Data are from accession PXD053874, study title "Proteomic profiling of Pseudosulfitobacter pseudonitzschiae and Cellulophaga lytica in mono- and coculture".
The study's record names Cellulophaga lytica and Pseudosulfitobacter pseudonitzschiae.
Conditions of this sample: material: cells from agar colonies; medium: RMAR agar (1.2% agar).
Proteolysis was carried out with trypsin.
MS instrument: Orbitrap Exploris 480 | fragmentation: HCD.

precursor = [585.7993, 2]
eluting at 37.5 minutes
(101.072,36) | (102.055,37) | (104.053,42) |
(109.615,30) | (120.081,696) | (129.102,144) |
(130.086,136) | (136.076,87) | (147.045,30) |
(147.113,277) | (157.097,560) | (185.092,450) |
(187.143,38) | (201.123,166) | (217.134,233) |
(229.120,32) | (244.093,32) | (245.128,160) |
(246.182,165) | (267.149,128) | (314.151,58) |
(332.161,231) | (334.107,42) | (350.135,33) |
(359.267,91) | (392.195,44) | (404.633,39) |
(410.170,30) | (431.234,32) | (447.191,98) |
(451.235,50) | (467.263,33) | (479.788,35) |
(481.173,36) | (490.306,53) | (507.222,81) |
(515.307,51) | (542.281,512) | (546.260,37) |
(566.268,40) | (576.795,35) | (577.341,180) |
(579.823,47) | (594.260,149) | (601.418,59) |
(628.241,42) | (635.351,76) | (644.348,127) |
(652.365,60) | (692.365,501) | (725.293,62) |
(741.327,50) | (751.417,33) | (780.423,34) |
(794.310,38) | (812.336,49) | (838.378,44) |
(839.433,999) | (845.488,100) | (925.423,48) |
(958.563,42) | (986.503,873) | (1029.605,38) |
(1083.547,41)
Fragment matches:
104.05: imm(M)
120.08: imm(F)
129.10: y1-H2O
130.09: y1-NH3
147.11: y1
157.10: a2
185.09: b2
217.13: internal PF-CO
245.13: internal PF
246.18: y2
314.15: b3-H2O
332.16: b3
334.11: internal DSM
350.14: internal FDS
359.27: y3
392.20: internal PFF
410.17: internal FFD
431.23: internal SMLV
447.19: internal DSML
481.17: internal FDSM
490.31: y4
507.22: internal PFFD
542.28: y9++
576.80: prec-H2O++
577.34: y5
594.26: b5
692.37: y6
725.29: internal PFFDSM
812.34: b7
839.43: y7
986.50: y8
1083.55: y9
Best candidate: SPFFDSMLVK - firm
Modifications: none
Theoretical neutral mass: 1169.5791 Da
Protein's organism: Cellulophaga lytica
Precursor neutral mass: 1169.584 Da
Specificity: one end was not made by the enzyme
Stretches of unproven order: none